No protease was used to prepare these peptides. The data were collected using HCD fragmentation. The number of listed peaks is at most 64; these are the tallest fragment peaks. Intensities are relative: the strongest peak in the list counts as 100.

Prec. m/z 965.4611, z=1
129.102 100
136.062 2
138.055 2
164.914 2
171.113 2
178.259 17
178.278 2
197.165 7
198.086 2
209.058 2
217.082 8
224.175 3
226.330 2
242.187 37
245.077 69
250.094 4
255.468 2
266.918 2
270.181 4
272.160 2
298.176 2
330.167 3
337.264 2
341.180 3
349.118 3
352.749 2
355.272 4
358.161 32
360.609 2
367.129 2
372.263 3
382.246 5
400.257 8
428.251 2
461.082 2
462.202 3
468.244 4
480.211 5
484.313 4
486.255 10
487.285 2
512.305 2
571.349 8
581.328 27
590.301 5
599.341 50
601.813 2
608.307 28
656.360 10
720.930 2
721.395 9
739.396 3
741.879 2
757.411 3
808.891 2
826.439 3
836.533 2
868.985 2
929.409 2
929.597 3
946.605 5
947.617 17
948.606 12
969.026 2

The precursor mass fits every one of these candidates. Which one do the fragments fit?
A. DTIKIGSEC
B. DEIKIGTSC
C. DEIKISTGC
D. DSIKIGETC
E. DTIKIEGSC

The answer is B. Totals of matched b and y ions: 3 for A, 11 for B, 8 for C, 0 for D and 5 for E.

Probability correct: 0.99
Annotation: 245.077: b2 | 599.341: b5 | 242.187: internal IK | 358.161: b3 | 608.307: y6 | 581.328: b5-18 | 656.360: b6 | 486.255: b4 | 721.395: y7 | 400.257: internal KIGT | 571.349: a5 | 217.082: a2 | 590.301: y6-18 | 480.211: y5 | 355.272: internal IKI | 468.244: b4-18 | 484.313: internal EIKI | 330.167: a3 | 757.411: b7 | 462.202: y5-18 | 739.396: b7-18 | 349.118: y4-18 | 826.439: b8-18 | 171.113: internal IG | 272.160: internal IGT | 209.058: y2 | 367.129: y4